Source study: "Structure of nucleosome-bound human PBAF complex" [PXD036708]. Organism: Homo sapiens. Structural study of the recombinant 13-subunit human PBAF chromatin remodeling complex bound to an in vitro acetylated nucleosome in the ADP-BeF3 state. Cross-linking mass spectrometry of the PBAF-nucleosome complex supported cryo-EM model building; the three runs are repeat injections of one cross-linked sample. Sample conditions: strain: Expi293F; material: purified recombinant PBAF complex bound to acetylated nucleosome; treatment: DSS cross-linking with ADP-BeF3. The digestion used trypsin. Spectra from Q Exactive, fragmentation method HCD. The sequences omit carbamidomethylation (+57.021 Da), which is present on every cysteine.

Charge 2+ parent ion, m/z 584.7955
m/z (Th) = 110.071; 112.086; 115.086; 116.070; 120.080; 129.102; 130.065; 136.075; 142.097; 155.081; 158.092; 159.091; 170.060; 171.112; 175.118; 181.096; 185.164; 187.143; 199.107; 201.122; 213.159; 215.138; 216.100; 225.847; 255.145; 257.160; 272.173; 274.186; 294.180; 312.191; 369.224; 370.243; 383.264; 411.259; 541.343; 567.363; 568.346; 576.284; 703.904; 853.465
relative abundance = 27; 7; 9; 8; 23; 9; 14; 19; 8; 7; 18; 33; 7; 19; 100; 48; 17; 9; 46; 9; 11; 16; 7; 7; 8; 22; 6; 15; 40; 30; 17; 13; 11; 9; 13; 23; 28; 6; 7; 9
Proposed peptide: WESLFHPPR
Confidence in the match: 0.95
Other contenders: none close
Formula: C56H77N15O13 | Monoisotopic mass: 1167.5825 Da | Error: -5.2 ppm | Share of listed intensity explained: 35% | Cleavages seen: 4 of 8 | Protein match: AT-rich interactive domain-containing protein 2 (ARID2, Q68CP9) | Location: 266-274 | Peptide ends: one end was not made by the enzyme | Residues whose order the peaks leave open: W1-E2, S3-H6
Fragment annotation:
- Imm-H, 110.071
- Imm-R-NH3, 112.086
- Imm-F, 120.080
- y1-NH3, 158.092
- Imm-W, 159.091
- y1, 175.118
- y2-NH3, 255.145
- y2, 272.173
- y3, 369.224
- p-NH3^2+, 576.284
- y7, 853.465